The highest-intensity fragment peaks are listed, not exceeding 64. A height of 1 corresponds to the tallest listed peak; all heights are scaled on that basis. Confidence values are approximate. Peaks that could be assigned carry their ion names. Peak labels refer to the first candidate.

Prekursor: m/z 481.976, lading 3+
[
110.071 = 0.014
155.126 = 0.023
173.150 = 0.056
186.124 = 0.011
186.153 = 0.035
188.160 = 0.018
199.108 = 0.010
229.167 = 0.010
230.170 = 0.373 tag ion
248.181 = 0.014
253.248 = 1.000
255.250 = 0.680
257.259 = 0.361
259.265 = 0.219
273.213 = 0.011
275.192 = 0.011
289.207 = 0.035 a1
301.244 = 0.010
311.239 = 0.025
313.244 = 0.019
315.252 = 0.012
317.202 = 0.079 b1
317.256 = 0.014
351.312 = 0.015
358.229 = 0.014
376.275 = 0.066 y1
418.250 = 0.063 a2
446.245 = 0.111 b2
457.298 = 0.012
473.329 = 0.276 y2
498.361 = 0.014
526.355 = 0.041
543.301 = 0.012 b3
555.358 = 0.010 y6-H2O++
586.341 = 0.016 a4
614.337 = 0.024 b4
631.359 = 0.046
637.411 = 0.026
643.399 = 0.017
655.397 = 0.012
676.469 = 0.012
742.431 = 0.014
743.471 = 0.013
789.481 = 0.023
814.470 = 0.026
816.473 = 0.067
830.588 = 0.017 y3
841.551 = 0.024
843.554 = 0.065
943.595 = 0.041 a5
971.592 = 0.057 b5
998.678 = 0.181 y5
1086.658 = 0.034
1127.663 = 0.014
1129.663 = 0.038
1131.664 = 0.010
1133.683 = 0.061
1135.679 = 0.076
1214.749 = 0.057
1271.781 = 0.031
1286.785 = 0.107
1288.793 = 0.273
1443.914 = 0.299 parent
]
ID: [+229.1629]-SEPAK[+229.1629]PK[+229.1629] (confident, 99%)
Modifications: a TMT 6/10/11-plex tag on the N-terminus, a TMT 6/10/11-plex tag on K5 and a TMT 6/10/11-plex tag on K7 | Molecular formula: C57[13C]12H117N12[15N]3O17 | Share of listed intensity explained: 31% | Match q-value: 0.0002 | From protein: Elongation factor 1-gamma (KIW84_015908, A0A9D5BRZ7) | Location: 237-243 | Organism: Pisum sativum | Precursor neutral mass: 1442.906 Da | Order taken from the database: none

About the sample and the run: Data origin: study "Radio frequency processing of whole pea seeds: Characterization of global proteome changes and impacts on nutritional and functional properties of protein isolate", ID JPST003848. This sample is of Lathyrus oleraceus subsp. oleraceus origin. Experimental condition: material: seed protein isolate. Protease for the digest: trypsin. Instrument for these spectra: Q Exactive.